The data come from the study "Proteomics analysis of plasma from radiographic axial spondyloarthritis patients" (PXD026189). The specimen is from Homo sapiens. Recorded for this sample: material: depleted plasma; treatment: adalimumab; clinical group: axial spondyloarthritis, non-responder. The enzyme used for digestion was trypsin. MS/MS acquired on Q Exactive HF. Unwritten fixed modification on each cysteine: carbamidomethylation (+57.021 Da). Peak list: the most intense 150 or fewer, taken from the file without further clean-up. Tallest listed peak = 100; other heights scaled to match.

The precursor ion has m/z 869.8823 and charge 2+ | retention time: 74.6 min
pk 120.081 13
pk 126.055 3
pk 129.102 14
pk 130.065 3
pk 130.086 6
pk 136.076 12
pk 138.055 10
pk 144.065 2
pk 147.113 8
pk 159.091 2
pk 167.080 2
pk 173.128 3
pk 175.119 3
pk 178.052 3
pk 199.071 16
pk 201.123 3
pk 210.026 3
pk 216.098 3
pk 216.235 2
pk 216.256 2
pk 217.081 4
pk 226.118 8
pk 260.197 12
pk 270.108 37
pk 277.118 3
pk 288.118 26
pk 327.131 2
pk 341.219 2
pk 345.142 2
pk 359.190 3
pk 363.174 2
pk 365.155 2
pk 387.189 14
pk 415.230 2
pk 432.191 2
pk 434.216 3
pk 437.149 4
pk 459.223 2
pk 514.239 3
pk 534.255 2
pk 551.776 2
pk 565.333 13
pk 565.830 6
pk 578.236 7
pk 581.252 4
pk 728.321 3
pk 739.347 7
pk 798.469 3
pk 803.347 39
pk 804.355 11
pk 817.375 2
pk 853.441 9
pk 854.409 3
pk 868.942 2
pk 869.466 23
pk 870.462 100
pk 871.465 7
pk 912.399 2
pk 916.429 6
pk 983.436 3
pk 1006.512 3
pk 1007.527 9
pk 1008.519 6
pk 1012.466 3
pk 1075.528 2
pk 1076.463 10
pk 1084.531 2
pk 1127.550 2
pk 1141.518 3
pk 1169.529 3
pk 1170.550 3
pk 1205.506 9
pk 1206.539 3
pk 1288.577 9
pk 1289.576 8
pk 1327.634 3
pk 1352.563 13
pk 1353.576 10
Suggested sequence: DTAVFECLPQHAM(ox)FG
ID confidence: 0.95
Could also be: none found
Modified residues: oxidation on M13
Explained intensity: 46%
Backbone bonds with an ion: 8 of 14
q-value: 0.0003
Protein: Beta-2-glycoprotein 1 (APOH, P02749)
Taxon: Homo sapiens
Precursor neutral mass: 1737.750 Da
Cleavage: one end was not made by the enzyme
Residues the ladder does not order: D1-T2, P9-Q10, H11-G15
Fragment assignments: 120.08 -> immonium F; 199.07 -> b2-H2O; 217.08 -> b2; 226.12 -> int PQ; 270.11 -> b3-H2O; 277.12 -> int FE; 288.12 -> b3; 359.19 -> a4; 363.17 -> int PQH; 387.19 -> b4; 434.22 -> int PQHA; 437.15 -> int FEC; 514.24 -> y5-CH4SO; 534.26 -> b5; 578.24 -> y5; 581.25 -> int PQHAM(ox); 728.32 -> int PQHAM(ox)F; 739.35 -> y7-CH4SO; 803.35 -> y7; 804.36 -> y7 13C; 916.43 -> y8; 1012.47 -> y9-CH4SO; 1076.46 -> y9; 1205.51 -> y10; 1288.58 -> y11-CH4SO; 1289.58 -> y11-CH4SO 13C; 1352.56 -> y11; 1353.58 -> y11 13C